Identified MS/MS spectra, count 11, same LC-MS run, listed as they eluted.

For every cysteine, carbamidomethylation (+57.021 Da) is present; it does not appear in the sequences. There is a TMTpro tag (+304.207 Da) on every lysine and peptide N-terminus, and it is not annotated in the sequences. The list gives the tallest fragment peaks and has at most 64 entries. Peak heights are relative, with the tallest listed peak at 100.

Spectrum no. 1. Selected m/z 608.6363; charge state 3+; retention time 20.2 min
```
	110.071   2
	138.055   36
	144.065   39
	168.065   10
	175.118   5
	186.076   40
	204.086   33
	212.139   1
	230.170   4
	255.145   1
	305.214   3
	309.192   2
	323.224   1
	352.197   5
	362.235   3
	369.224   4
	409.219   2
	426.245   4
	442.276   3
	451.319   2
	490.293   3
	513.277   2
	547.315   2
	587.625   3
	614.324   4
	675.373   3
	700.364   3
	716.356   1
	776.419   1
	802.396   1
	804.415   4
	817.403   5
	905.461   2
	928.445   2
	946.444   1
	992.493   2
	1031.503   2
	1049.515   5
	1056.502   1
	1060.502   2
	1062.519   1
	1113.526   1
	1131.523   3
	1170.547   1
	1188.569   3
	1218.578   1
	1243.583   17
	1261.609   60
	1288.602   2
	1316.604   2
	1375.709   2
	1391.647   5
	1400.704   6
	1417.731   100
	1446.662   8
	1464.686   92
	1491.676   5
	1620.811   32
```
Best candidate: GQGQETSGPPR with O-linked sugar of composition HexNAc2 (+406.159 Da) (unlocalised) (0.90)
Identified fragments:
m/z 138.055: HexNAc fragment
m/z 144.065: HexNAc fragment
m/z 168.065: HexNAc-2H2O
m/z 175.118: y1
m/z 186.076: HexNAc-H2O
m/z 204.086: HexNAc
m/z 255.145: y2-NH3
m/z 305.214: intact tag
m/z 352.197: y3-NH3
m/z 362.235: b1
m/z 369.224: y3
m/z 409.219: y4-NH3
m/z 426.245: y4
m/z 490.293: b2
m/z 513.277: y5
m/z 547.315: b3
m/z 614.324: y6
m/z 675.373: b4
m/z 776.419: a5
m/z 804.415: b5
m/z 905.461: b6
m/z 928.445: y9
m/z 992.493: b7
m/z 1031.503: b8-H2O
m/z 1049.515: b8
m/z 1056.502: y10
m/z 1417.731: Y0
m/z 1620.811: Y1

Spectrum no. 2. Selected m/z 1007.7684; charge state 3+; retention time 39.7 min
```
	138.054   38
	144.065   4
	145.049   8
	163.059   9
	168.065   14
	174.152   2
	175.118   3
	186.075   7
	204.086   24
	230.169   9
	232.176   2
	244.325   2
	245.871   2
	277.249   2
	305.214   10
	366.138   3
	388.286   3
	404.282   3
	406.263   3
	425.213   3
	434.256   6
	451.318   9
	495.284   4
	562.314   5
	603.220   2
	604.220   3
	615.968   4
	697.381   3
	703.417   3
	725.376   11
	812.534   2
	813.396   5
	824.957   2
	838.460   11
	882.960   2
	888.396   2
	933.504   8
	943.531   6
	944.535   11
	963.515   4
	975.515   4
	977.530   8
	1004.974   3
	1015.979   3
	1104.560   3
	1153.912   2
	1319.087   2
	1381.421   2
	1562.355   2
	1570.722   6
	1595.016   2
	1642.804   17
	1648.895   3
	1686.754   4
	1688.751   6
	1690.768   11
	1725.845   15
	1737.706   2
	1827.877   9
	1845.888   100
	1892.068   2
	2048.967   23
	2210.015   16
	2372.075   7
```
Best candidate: EQYIHEN[+1378.4757]YSR (0.90)
Chemical formula: C118[13C]7H194N20[15N]2O63 | Precursor error: +0.2 ppm | Matched intensity: 58% | Organism: Mus musculus
Identified fragments:
m/z 138.054: HexNAc fragment
m/z 144.065: HexNAc fragment
m/z 168.065: HexNAc-2H2O
m/z 175.118: y1
m/z 186.075: HexNAc-H2O
m/z 204.086: HexNAc
m/z 305.214: intact tag
m/z 366.138: HexHexNAc
m/z 406.263: a1
m/z 425.213: y3
m/z 434.256: b1
m/z 562.314: b2
m/z 615.968: Y1³⁺
m/z 697.381: a3
m/z 725.376: b3
m/z 838.460: b4
m/z 975.515: b5
m/z 1104.560: b6
m/z 1642.804: Y0
m/z 1845.888: Y1
m/z 2048.967: Y2

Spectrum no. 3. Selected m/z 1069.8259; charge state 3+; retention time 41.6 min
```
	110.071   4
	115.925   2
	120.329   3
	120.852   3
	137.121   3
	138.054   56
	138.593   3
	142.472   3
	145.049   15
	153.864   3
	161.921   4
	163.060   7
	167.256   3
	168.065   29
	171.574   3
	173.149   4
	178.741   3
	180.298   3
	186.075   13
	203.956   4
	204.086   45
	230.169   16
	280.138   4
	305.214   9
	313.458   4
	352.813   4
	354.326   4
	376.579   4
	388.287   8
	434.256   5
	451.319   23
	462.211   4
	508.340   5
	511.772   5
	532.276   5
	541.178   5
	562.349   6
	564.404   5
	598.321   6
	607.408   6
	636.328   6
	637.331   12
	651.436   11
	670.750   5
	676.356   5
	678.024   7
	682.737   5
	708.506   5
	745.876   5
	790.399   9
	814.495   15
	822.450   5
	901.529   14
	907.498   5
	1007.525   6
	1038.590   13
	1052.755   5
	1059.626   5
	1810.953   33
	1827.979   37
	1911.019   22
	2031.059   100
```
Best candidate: ENQN[+1378.4757]HSYSLK with an M+1 precursor (0.90)
Chemical formula: C119[13C]14H214N20[15N]4O65 | Matched intensity: 58% | Organism: Mus musculus
Identified fragments:
m/z 110.071: imm(H)
m/z 138.054: HexNAc fragment
m/z 168.065: HexNAc-2H2O
m/z 186.075: HexNAc-H2O
m/z 204.086: HexNAc
m/z 305.214: intact tag
m/z 434.256: b1
m/z 451.319: y1
m/z 564.404: y2
m/z 651.436: y3
m/z 676.356: b3
m/z 790.399: b4
m/z 814.495: y4
m/z 901.529: y5
m/z 1038.590: y6
m/z 1827.979: Y0
m/z 2031.059: Y1

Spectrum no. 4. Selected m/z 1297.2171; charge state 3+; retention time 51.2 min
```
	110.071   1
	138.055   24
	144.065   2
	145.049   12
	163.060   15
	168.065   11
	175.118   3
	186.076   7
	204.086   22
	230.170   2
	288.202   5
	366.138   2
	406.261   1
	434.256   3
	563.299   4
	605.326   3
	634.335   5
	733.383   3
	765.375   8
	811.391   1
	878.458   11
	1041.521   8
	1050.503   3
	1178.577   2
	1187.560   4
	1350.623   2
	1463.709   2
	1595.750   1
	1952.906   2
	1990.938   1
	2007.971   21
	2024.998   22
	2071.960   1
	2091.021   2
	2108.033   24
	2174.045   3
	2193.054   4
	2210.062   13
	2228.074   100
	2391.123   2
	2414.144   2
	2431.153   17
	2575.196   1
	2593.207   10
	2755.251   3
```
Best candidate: EEAMLYHNQTSELR, glycosylated (about 1865 Da of glycan, composition uncertain) (0.90)
Identified fragments:
m/z 110.071: imm(H)
m/z 138.055: HexNAc fragment
m/z 144.065: HexNAc fragment
m/z 168.065: HexNAc-2H2O
m/z 175.118: y1
m/z 186.076: HexNAc-H2O
m/z 204.086: HexNAc
m/z 288.202: y2
m/z 366.138: HexHexNAc
m/z 406.261: a1
m/z 434.256: b1
m/z 563.299: b2
m/z 605.326: y5
m/z 634.335: b3
m/z 733.383: y6
m/z 765.375: b4
m/z 878.458: b5
m/z 1041.521: b6
m/z 1178.577: b7
m/z 2024.998: Y0
m/z 2228.074: Y1
m/z 2431.153: Y2
m/z 2593.207: Y3
m/z 2755.251: Y4

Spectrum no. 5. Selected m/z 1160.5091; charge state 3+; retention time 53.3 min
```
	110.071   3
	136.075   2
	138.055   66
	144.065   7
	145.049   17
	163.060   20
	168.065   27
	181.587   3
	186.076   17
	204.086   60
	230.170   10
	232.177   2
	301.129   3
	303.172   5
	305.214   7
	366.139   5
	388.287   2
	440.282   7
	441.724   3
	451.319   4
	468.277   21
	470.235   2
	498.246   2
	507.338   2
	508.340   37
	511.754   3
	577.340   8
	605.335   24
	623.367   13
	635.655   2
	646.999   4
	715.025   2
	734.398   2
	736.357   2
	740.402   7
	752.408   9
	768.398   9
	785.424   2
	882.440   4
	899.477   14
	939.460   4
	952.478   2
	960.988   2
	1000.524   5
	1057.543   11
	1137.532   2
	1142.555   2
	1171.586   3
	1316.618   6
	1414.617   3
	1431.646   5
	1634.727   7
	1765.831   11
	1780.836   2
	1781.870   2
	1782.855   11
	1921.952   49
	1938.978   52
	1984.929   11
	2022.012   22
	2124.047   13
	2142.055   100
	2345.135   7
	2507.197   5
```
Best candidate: YHYN[+1540.5285]GTFEDGK (0.90)
Chemical formula: C134[13C]14H225N19[15N]4O71 | Precursor error: +0.0 ppm | Matched intensity: 74% | Organism: Mus musculus
Identified fragments:
m/z 110.071: imm(H)
m/z 136.075: imm(Y)
m/z 138.055: HexNAc fragment
m/z 144.065: HexNAc fragment
m/z 168.065: HexNAc-2H2O
m/z 186.076: HexNAc-H2O
m/z 204.086: HexNAc
m/z 301.129: internal-HY
m/z 303.172: b2²⁺
m/z 305.214: intact tag
m/z 366.139: HexHexNAc
m/z 440.282: a1
m/z 441.724: b4²⁺
m/z 451.319: y1
m/z 468.277: b1
m/z 470.235: b5²⁺
m/z 508.340: y2
m/z 511.754: b6-H2O²⁺
m/z 577.340: a2
m/z 605.335: b2
m/z 623.367: y3
m/z 646.999: Y0³⁺
m/z 734.398: y4-H2O
m/z 736.357: y10²⁺
m/z 740.402: a3
m/z 752.408: y4
m/z 768.398: b3
m/z 882.440: b4
m/z 899.477: y5
m/z 939.460: b5
m/z 1000.524: y6
m/z 1057.543: y7
m/z 1171.586: y8
m/z 1316.618: b8
m/z 1414.617: b9-NH3
m/z 1431.646: b9
m/z 1938.978: Y0
m/z 2142.055: Y1
m/z 2345.135: Y2
m/z 2507.197: Y3

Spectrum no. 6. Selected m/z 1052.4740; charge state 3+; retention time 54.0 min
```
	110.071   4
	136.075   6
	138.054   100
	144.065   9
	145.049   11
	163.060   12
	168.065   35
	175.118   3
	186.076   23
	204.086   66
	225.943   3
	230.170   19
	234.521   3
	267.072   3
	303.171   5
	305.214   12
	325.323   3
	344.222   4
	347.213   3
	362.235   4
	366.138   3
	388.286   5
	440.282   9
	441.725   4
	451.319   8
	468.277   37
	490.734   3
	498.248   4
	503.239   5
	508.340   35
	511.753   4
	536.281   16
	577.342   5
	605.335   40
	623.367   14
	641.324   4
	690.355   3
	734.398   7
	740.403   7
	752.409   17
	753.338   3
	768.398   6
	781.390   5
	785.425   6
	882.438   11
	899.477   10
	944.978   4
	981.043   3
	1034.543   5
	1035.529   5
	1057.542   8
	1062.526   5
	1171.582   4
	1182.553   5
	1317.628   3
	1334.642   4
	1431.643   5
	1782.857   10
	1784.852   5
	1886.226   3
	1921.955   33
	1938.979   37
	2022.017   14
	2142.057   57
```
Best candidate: YHYN[+1216.4229]GTFEDGK (0.90)
Chemical formula: C122[13C]14H205N19[15N]4O61 | Precursor error: +0.1 ppm | Matched intensity: 74% | Organism: Mus musculus
Identified fragments:
m/z 110.071: imm(H)
m/z 136.075: imm(Y)
m/z 138.054: HexNAc fragment
m/z 144.065: HexNAc fragment
m/z 168.065: HexNAc-2H2O
m/z 186.076: HexNAc-H2O
m/z 204.086: HexNAc
m/z 303.171: b2²⁺
m/z 305.214: intact tag
m/z 366.138: HexHexNAc
m/z 440.282: a1
m/z 441.725: b4²⁺
m/z 451.319: y1
m/z 468.277: b1
m/z 508.340: y2
m/z 511.753: b6-H2O²⁺
m/z 577.342: a2
m/z 605.335: b2
m/z 623.367: y3
m/z 734.398: y4-H2O
m/z 740.403: a3
m/z 752.409: y4
m/z 768.398: b3
m/z 882.438: b4
m/z 899.477: y5
m/z 1057.542: y7
m/z 1171.582: y8
m/z 1317.628: y9-NH3
m/z 1334.642: y9
m/z 1431.643: b9
m/z 1938.979: Y0
m/z 2142.057: Y1

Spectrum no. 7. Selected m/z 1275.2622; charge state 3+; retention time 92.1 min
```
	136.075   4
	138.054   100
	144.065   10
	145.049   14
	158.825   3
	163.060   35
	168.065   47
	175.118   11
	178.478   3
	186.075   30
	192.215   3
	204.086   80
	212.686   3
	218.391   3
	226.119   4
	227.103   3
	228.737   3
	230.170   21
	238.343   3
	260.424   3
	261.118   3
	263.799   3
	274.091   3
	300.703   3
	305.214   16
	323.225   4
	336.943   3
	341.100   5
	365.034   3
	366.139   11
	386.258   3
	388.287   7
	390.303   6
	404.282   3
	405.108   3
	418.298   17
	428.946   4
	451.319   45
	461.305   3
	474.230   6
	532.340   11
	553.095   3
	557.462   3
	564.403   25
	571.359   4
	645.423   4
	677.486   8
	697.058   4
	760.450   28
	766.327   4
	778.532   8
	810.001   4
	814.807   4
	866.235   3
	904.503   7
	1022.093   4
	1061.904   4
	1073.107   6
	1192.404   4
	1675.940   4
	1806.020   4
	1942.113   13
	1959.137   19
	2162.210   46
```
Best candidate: LNLDGSN[+1864.6342]YTLLK (0.90)
Chemical formula: C146[13C]14H265N19[15N]4O81 | Precursor error: -0.7 ppm | Matched intensity: 69% | Organism: Mus musculus
Identified fragments:
m/z 136.075: imm(Y)
m/z 138.054: HexNAc fragment
m/z 144.065: HexNAc fragment
m/z 168.065: HexNAc-2H2O
m/z 186.075: HexNAc-H2O
m/z 204.086: HexNAc
m/z 305.214: intact tag
m/z 366.139: HexHexNAc
m/z 390.303: a1
m/z 418.298: b1
m/z 451.319: y1
m/z 532.340: b2
m/z 564.403: y2
m/z 645.423: b3
m/z 677.486: y3
m/z 760.450: b4
m/z 778.532: y4
m/z 904.503: b6
m/z 1959.137: Y0
m/z 2162.210: Y1

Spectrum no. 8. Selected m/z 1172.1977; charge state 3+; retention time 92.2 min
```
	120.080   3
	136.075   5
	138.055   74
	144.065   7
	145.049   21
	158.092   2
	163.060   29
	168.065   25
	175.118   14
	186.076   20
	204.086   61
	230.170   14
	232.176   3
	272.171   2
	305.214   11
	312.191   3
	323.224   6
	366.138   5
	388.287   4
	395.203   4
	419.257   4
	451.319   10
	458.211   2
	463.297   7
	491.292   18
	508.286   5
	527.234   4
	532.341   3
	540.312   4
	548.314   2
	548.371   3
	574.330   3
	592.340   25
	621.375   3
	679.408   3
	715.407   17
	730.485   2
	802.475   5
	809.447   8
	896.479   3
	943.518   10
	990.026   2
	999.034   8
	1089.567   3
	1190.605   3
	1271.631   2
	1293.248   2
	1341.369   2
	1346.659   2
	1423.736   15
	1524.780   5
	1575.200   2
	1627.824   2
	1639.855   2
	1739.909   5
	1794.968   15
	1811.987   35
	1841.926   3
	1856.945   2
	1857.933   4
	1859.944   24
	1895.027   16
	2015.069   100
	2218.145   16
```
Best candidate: WTPLN[+1702.5813]SSTIIGYR (0.90)
Chemical formula: C141[13C]7H237N21[15N]2O73 | Precursor error: -0.1 ppm | Matched intensity: 63% | Organism: Mus musculus
Identified fragments:
m/z 136.075: imm(Y)
m/z 138.055: HexNAc fragment
m/z 144.065: HexNAc fragment
m/z 158.092: y1-NH3
m/z 168.065: HexNAc-2H2O
m/z 175.118: y1
m/z 186.076: HexNAc-H2O
m/z 204.086: HexNAc
m/z 305.214: intact tag
m/z 312.191: internal-TPL
m/z 366.138: HexHexNAc
m/z 395.203: y3
m/z 463.297: a1
m/z 491.292: b1
m/z 508.286: y4
m/z 574.330: b2-H2O
m/z 592.340: b2
m/z 621.375: y5
m/z 802.475: b4
m/z 809.447: y7
m/z 896.479: y8
m/z 1190.605: Y3²⁺
m/z 1271.631: Y4²⁺
m/z 1811.987: Y0
m/z 2015.069: Y1
m/z 2218.145: Y2

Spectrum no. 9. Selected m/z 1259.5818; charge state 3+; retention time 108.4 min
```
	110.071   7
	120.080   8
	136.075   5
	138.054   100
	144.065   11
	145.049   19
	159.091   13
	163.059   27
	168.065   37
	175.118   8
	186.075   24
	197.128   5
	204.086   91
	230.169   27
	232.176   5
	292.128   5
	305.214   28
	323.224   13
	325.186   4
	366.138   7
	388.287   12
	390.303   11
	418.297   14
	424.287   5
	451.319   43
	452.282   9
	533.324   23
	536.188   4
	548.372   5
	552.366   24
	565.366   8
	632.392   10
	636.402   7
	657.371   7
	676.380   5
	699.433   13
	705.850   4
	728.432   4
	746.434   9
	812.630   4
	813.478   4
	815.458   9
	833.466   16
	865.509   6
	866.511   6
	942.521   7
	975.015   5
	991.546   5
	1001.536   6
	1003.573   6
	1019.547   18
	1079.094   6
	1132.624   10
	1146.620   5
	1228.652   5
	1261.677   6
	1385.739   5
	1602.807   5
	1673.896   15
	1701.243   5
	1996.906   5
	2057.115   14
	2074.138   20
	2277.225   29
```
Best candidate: IDVNSWIEN[+1702.5813]FTK (0.90)
Chemical formula: C147[13C]14H256N20[15N]4O77 | Precursor error: +0.8 ppm | Matched intensity: 67% | Organism: Mus musculus
Identified fragments:
m/z 120.080: imm(F)
m/z 138.054: HexNAc fragment
m/z 144.065: HexNAc fragment
m/z 159.091: imm(W)
m/z 168.065: HexNAc-2H2O
m/z 186.075: HexNAc-H2O
m/z 204.086: HexNAc
m/z 305.214: intact tag
m/z 366.138: HexHexNAc
m/z 390.303: a1
m/z 418.297: b1
m/z 451.319: y1
m/z 533.324: b2
m/z 552.366: y2
m/z 632.392: b3
m/z 699.433: y3
m/z 746.434: b4
m/z 813.478: y4
m/z 815.458: b5-H2O
m/z 833.466: b5
m/z 942.521: y5
m/z 991.546: a6
m/z 1001.536: b6-H2O
m/z 1019.547: b6
m/z 1132.624: b7
m/z 1261.677: b8
m/z 2074.138: Y0
m/z 2277.225: Y1

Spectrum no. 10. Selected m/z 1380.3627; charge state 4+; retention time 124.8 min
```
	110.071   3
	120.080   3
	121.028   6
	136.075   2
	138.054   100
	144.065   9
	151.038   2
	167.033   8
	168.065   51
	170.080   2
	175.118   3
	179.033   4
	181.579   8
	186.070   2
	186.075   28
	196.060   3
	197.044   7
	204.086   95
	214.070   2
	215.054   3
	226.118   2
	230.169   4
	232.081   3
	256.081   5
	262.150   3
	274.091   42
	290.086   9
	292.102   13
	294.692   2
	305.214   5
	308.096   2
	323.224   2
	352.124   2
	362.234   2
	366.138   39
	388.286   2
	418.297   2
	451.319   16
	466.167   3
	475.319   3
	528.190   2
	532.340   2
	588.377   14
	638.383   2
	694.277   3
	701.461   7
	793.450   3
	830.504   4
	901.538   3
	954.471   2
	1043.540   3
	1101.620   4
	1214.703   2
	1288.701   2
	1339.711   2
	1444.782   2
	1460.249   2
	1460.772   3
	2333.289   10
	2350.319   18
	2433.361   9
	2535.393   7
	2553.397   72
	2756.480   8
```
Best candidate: GLGFN[+3168.0904]LTELAEAEIHK (0.90)
Chemical formula: C214[13C]14H367N31[15N]4O119 | Precursor error: +2.2 ppm | Matched intensity: 82% | Organism: Bos taurus
Identified fragments:
m/z 110.071: imm(H)
m/z 120.080: imm(F)
m/z 138.054: HexNAc fragment
m/z 144.065: HexNAc fragment
m/z 168.065: HexNAc-2H2O
m/z 186.075: HexNAc-H2O
m/z 204.086: HexNAc
m/z 274.091: NeuAc-H2O
m/z 290.086: NeuGc-H2O
m/z 292.102: NeuAc
m/z 294.692: y2²⁺
m/z 305.214: intact tag
m/z 308.096: NeuGc
m/z 362.234: b1
m/z 366.138: HexHexNAc
m/z 451.319: y1
m/z 475.319: b2
m/z 528.190: Hex2HexNAc
m/z 532.340: b3
m/z 588.377: y2
m/z 701.461: y3
m/z 793.450: b5
m/z 830.504: y4
m/z 901.538: y5
m/z 1101.620: y7
m/z 1214.703: y8
m/z 1444.782: y10
m/z 2350.319: Y0
m/z 2553.397: Y1
m/z 2756.480: Y2

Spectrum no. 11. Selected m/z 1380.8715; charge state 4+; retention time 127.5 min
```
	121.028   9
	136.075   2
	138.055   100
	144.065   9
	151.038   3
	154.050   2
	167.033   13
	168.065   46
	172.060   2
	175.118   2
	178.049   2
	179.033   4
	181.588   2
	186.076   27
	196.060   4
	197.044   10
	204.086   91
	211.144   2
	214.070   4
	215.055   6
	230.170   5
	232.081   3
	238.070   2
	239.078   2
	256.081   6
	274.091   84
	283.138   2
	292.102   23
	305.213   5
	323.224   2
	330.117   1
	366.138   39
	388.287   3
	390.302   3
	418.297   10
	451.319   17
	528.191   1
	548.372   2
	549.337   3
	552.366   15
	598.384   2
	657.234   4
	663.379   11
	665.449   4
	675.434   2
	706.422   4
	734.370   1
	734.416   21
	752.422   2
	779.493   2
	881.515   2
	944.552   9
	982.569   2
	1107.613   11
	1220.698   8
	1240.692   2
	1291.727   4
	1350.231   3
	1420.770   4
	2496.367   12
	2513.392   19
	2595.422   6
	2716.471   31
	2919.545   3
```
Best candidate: LMNAPLYLAEWQNITK carrying about 3007 Da of N-glycan of unsettled composition (0.90)
Identified fragments:
m/z 136.075: imm(Y)
m/z 138.055: HexNAc fragment
m/z 144.065: HexNAc fragment
m/z 168.065: HexNAc-2H2O
m/z 186.076: HexNAc-H2O
m/z 204.086: HexNAc
m/z 211.144: internal-PL
m/z 274.091: NeuAc-H2O
m/z 283.138: internal-NAP
m/z 292.102: NeuAc
m/z 305.213: intact tag
m/z 366.138: HexHexNAc
m/z 390.302: a1
m/z 418.297: b1
m/z 451.319: y1
m/z 528.191: Hex2HexNAc
m/z 549.337: b2
m/z 552.366: y2
m/z 657.234: HexHexNAcNeuAc
m/z 663.379: b3
m/z 665.449: y3
m/z 706.422: a4
m/z 734.416: b4
m/z 779.493: y4
m/z 944.552: b6
m/z 1107.613: b7
m/z 1220.698: b8
m/z 1291.727: b9
m/z 1420.770: b10
m/z 2513.392: Y0
m/z 2716.471: Y1
m/z 2919.545: Y2

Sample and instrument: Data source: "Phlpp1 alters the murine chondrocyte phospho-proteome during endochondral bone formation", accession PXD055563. Source species: Mus musculus. Sample details: material: chondrocytes; extract: total protein (unenriched); fraction: 11. The proteins had been digested by trypsin. Which instrument? Orbitrap Fusion Lumos.